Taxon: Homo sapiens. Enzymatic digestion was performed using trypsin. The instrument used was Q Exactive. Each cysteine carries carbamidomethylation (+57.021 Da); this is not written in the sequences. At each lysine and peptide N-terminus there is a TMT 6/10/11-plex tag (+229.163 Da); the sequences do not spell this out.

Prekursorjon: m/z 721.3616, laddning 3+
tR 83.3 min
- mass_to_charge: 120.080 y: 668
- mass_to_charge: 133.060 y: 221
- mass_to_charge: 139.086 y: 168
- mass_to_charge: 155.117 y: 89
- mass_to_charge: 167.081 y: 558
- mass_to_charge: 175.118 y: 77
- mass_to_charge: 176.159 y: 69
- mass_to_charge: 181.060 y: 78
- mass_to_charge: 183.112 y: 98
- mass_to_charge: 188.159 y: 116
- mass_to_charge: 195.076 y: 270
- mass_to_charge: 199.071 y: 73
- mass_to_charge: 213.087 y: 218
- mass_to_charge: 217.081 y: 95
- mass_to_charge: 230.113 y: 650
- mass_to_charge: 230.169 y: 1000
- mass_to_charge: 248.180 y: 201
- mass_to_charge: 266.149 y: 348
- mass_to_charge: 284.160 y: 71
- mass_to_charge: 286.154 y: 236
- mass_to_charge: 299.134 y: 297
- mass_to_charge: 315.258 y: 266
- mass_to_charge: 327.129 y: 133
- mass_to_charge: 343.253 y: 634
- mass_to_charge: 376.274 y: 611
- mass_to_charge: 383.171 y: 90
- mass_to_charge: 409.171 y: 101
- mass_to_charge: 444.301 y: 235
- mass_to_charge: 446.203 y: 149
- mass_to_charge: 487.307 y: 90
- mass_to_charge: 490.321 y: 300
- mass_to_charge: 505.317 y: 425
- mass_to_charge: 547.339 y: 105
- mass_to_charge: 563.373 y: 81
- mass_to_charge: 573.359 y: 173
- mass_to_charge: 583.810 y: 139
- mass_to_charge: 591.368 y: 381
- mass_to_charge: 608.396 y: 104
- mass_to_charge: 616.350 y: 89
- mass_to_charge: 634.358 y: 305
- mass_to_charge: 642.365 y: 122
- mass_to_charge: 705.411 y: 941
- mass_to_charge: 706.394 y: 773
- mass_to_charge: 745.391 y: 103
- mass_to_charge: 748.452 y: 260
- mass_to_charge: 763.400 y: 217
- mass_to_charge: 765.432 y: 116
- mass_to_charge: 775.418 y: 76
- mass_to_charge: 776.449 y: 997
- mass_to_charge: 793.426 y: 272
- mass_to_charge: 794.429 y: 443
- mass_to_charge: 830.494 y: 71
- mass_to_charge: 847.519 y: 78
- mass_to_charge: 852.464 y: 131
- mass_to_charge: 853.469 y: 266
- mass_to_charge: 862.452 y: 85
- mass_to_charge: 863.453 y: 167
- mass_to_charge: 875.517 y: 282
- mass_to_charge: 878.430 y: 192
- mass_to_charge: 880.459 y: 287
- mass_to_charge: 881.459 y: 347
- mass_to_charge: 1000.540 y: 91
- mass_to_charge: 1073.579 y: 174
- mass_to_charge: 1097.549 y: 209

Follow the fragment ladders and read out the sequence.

Precursor: m/z 721.3616; charge: 3+; neutral mass: 2161.063 Da.

Stepping through the y ions from the C-terminus, beginning from water plus a proton (19.018):
y1 376.274: +357.256 = K(+229.16)
y2 505.317: +129.043 = E
y3 634.358: +129.041 = E
y4 763.400: +129.042 = E
y5 878.430: +115.030 = D
MH+ minus the last y ion: 1283.64 = a gap that this step does not resolve

b series | from N-terminus | start H+ (1.007):
b1 343.253: +342.246 = L/I with the terminal +229.16
b2 490.321: +147.068 = F
b3 591.368: +101.047 = T
b4 705.411: +114.043 = N
b5 776.449: +71.038 = A
b6 875.517: +99.068 = V

Joining the ladders at b 875.517 and y 878.430: 409.13 = a gap that this step does not resolve

Sequence with mass gaps: LFTNAV[409.13 Da]DEEEK. L stands for leucine or isoleucine, which have the same mass.

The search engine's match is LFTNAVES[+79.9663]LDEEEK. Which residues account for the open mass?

ES[+79.9663]L weighs 409.125, for the gap of 409.13.
Total: 2161.060 Da calculated, 2161.063 Da from the precursor.

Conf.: confident
Peak labels:
m/z 376.274: y1
m/z 505.317: y2
m/z 634.358: y3
m/z 763.400: y4
m/z 878.430: y5
m/z 343.253: b1
m/z 490.321: b2
m/z 591.368: b3
m/z 705.411: b4
m/z 776.449: b5
m/z 875.517: b6
m/z 487.307: y2-H2O
m/z 616.350: y3-H2O
m/z 745.391: y4-H2O
m/z 573.359: b3-H2O
m/z 1073.579: b8-H3PO4
m/z 315.258: a1
m/z 563.373: a3
m/z 748.452: a5
m/z 847.519: a6
m/z 120.080: imm F
m/z 230.169: cleaved tag